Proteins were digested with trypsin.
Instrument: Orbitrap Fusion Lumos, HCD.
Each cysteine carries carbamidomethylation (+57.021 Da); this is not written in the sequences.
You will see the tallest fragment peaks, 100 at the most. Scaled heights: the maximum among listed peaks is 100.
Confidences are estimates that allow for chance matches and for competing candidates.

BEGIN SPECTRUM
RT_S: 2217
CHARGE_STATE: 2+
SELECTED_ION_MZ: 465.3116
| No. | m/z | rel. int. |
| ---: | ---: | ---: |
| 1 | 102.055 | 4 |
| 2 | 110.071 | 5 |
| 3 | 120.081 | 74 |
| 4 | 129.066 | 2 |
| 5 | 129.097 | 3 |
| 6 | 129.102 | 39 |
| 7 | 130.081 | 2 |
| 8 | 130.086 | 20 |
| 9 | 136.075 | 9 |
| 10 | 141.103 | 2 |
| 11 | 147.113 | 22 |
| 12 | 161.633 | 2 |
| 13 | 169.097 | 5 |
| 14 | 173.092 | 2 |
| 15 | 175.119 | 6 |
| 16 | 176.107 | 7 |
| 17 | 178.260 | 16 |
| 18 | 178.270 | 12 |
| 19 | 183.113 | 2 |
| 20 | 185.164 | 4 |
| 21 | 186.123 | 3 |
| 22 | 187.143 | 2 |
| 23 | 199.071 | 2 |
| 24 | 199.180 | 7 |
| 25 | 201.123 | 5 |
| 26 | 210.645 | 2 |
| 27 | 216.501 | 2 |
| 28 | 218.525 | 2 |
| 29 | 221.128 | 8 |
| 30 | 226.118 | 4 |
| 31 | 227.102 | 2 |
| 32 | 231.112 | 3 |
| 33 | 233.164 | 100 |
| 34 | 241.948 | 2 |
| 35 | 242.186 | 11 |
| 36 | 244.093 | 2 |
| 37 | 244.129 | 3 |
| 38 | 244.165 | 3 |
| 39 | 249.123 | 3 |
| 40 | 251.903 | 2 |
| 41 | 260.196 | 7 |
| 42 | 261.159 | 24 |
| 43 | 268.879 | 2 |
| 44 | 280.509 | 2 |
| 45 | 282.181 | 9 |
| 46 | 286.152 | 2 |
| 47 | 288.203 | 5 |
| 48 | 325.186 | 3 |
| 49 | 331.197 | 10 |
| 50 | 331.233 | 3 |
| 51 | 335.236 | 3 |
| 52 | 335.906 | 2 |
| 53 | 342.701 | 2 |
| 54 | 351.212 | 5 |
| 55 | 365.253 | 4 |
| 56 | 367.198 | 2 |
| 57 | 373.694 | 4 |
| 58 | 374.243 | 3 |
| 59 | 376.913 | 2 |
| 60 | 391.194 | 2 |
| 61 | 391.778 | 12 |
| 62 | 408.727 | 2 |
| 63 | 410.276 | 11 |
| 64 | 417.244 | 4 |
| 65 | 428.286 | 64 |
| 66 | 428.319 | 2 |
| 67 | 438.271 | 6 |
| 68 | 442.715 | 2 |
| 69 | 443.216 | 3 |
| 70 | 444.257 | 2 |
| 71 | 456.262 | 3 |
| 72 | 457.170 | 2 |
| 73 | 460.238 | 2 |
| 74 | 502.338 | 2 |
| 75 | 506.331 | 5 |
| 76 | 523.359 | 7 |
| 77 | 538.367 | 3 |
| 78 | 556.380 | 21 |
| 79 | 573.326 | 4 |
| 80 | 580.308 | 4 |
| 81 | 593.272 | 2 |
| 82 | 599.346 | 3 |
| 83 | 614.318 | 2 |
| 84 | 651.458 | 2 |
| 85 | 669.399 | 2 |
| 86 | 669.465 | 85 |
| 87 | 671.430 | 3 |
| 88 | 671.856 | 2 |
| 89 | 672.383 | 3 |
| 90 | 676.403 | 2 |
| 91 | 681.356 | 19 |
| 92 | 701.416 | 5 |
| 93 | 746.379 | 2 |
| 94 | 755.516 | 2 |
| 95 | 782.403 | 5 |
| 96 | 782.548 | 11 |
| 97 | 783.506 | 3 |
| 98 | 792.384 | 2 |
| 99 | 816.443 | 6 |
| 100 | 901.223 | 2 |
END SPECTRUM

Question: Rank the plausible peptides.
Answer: FILKPAIK (99%)

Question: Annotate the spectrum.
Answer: y1 (147.11) | y2 (260.20) | y3 (331.23) | y4 (428.29) | y5 (556.38) | y6 (669.47) | y6++ (335.24) | y7 (782.55) | y7++ (391.78) | b2 (261.16) | b3 (374.24) | b4 (502.34) | b7 (783.51) | y1-H2O (129.10) | y1-NH3 (130.09) | y2-H2O (242.19) | y4-H2O (410.28) | a2 (233.16) | a7 (755.52) | int(PA-CO) (141.10) | int(PA) (169.10) | int(PAI) (282.18) | immonium F (120.08)

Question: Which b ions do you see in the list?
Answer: b2, b3, b4 and b7.